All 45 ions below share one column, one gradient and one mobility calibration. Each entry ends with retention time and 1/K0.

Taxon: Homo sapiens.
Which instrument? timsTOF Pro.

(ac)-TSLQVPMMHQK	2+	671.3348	40.3	1.007
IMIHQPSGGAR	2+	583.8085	23.3	0.911
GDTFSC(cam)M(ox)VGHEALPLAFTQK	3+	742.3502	66.2	1.012
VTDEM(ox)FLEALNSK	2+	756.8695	63.9	1.021
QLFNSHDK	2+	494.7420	12.2	0.842
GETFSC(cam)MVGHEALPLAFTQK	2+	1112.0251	73.8	1.250
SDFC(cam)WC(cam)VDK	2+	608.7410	49.8	0.891
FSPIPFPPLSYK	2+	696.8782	85.4	0.970
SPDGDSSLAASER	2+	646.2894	23.6	0.930
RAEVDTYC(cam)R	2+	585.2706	15.7	0.891
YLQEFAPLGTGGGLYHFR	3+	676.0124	74.0	0.992
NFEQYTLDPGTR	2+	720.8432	49.6	0.993
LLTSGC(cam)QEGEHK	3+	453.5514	16.6	0.772
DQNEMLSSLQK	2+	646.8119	45.8	0.940
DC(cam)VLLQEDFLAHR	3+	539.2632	67.5	0.826
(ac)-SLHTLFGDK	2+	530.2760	49.8	0.882
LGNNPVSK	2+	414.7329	16.2	0.773
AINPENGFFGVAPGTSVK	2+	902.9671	67.9	1.150
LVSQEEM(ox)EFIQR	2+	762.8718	45.7	1.028
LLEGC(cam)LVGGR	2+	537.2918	45.5	0.889
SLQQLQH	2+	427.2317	21.4	0.784
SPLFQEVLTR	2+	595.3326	63.2	0.925
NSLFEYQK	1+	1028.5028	39.4	1.127
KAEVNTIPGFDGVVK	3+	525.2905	52.7	0.829
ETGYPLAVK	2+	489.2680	38.2	0.848
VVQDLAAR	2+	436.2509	24.3	0.798
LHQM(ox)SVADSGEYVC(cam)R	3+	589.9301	30.0	0.852
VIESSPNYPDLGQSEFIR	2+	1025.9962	67.0	1.180
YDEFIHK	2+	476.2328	26.9	0.818
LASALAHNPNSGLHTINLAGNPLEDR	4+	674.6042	60.0	0.943
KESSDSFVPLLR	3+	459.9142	54.3	0.767
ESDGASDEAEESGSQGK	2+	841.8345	15.1	1.011
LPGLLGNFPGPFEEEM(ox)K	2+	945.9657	89.7	1.125
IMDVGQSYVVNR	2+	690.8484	57.9	0.987
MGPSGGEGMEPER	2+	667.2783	29.1	0.936
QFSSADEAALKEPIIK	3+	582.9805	51.1	0.943
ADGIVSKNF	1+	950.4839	59.0	1.177
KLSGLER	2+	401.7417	9.3	0.783
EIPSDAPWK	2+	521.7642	43.9	0.851
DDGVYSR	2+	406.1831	14.9	0.764
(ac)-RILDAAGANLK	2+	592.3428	40.1	0.931
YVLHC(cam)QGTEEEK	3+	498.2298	21.5	0.788
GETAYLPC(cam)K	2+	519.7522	32.0	0.857
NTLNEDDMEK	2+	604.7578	25.2	0.921
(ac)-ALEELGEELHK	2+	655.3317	31.8	0.973